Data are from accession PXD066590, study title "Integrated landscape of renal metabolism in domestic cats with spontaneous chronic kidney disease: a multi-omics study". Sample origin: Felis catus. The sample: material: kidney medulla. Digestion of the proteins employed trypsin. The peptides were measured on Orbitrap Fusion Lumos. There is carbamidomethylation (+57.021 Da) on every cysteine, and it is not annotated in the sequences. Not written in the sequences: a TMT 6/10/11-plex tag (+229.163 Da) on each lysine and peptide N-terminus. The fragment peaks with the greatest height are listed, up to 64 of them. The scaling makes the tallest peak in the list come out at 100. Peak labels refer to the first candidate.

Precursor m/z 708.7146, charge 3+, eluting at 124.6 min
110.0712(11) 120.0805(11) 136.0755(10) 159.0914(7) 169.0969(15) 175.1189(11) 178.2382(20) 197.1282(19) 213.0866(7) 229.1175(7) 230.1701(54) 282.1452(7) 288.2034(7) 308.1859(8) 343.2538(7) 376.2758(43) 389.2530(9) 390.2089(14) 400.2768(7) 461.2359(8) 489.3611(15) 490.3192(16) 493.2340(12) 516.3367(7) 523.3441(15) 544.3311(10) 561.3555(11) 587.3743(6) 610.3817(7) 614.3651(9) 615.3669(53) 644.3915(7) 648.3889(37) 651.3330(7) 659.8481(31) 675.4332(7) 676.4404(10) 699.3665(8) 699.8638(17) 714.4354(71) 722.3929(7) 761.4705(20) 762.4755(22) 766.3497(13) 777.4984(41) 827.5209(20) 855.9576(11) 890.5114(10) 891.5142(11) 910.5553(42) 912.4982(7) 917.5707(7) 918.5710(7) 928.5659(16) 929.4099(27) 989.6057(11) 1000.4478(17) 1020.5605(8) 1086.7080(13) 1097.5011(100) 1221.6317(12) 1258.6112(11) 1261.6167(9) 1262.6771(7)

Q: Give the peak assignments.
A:
m/z 120.0805: Imm-F
m/z 136.0755: Imm-Y
m/z 175.1189: y1
m/z 230.1701: cleaved tag
m/z 390.2089: y3
m/z 516.3367: a3
m/z 544.3311: b3
m/z 587.3743: a4
m/z 615.3669: b4
m/z 714.4354: b5
m/z 766.3497: y6
m/z 827.5209: b6
m/z 910.5553: b7-H2O
m/z 928.5659: b7
m/z 929.4099: y7
m/z 1000.4478: y8
m/z 1097.5011: y9

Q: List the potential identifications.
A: VQSAVITVPAYFNDSQR (0.99)

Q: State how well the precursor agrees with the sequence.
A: The calculated value is m/z 708.7144, and the resulting error is +0.3 ppm.

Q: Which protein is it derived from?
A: Heat shock protein family A (Hsp70) member 2 (HSPA2, A0ABI8A679), residues 140 to 156.

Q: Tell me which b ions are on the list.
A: b3, b4, b5, b6 and b7.

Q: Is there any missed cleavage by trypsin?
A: It has none.